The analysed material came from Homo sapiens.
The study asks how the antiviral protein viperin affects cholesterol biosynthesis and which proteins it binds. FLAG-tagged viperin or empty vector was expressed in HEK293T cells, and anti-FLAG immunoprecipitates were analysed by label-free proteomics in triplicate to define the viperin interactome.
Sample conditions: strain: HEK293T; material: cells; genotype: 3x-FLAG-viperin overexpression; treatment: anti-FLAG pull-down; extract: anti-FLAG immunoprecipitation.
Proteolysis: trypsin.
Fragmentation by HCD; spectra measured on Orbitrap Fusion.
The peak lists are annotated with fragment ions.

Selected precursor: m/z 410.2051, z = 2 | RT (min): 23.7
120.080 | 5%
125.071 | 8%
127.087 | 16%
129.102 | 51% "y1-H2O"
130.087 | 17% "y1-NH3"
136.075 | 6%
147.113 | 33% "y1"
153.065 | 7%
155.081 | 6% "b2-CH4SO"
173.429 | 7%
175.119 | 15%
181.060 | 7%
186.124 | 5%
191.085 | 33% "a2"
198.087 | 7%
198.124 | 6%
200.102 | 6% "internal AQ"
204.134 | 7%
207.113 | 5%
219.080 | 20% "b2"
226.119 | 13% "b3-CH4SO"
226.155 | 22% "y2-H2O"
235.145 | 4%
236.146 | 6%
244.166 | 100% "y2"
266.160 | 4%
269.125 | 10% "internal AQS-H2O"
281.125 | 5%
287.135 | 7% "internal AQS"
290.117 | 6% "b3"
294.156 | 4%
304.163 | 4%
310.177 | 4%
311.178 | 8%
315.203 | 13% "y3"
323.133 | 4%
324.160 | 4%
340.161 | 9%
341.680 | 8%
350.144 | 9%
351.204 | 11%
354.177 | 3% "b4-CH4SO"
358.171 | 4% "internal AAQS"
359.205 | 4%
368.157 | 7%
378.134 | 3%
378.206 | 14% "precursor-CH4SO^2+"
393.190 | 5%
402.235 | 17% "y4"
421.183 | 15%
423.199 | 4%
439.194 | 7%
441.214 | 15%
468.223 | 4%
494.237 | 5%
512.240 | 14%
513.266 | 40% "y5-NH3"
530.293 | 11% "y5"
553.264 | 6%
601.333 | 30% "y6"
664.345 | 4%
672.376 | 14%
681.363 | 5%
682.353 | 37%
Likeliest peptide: M[Oxidation]AAQSAPK
ID confidence: 99%
Mods: oxidation on M1 | Elemental formula: C33H58N10O12S | Calculated mass: 818.3956 Da | Explained intensity: 58% | Cleavages seen: 6 of 7 | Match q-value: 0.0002 | Source protein: Chromatin target of PRMT1 protein (CHTOP, Q9Y3Y2) | Position in protein: 1-8 | Organism: Homo sapiens | Measured neutral mass: 818.396 Da | Order taken from the database: M1-A2